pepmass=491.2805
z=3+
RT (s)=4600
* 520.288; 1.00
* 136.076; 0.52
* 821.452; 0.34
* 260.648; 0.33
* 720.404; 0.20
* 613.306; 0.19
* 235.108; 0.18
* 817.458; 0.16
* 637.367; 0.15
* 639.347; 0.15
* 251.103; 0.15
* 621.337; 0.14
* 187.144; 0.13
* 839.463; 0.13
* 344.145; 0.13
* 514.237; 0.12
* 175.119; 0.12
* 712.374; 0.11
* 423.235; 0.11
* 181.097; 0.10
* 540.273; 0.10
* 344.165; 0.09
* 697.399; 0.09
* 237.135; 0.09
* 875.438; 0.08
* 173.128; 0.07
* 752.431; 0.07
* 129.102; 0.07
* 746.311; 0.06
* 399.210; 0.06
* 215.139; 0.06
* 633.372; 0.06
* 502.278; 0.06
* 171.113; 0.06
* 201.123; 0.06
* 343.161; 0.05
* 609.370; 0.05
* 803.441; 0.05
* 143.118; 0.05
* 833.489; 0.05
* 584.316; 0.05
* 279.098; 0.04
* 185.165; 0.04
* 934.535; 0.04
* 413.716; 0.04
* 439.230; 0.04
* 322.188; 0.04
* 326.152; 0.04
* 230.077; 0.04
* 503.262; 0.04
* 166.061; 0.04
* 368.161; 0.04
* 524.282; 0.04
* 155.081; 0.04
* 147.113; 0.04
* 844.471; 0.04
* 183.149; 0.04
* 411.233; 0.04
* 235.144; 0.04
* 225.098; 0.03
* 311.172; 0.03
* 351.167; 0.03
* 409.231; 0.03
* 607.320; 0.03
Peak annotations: 175.12: y1 +R | 322.19: y2 +F | 423.24: y3 +T | 520.29: y4 +P | 260.65: y4²⁺ | 633.37: y5 +L | 720.40: y6 +S | 833.49: y7 +I | 215.14: b2 +TI | 439.23: b4 +SH | 540.27: b5 +T | 639.35: b6 +V | 752.43: b7 +I | 839.46: b8 +S | 502.28: y4-H2O | 503.26: y4-NH3 | 621.34: b6-H2O | 311.17: b6-H2O²⁺ | 821.45: b8-H2O | 411.23: b8-H2O²⁺ | 934.54: b9-H2O | 187.14: a2 | 173.13: internal IS-CO | 201.12: internal IS | 225.10: internal SH
ID: TISHTVISLPTFR (prob. 0.99)
Molecular formula: C67H110N18O19
Calculated mass: 1470.8195 Da
Error: +0.1 ppm
Intensity explained: 51%
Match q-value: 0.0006
Protein match: Fibulin-1 (FBLN1, P23142)
Location: 595-607
Neutral mass: 1470.820 Da
Order not shown by the fragments: T1-I2, S3-H4

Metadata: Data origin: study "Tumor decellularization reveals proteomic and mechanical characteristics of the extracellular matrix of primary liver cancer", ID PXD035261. Species sampled: Homo sapiens. The proteins had been digested by trypsin. Measured on Orbitrap Fusion Lumos (HCD).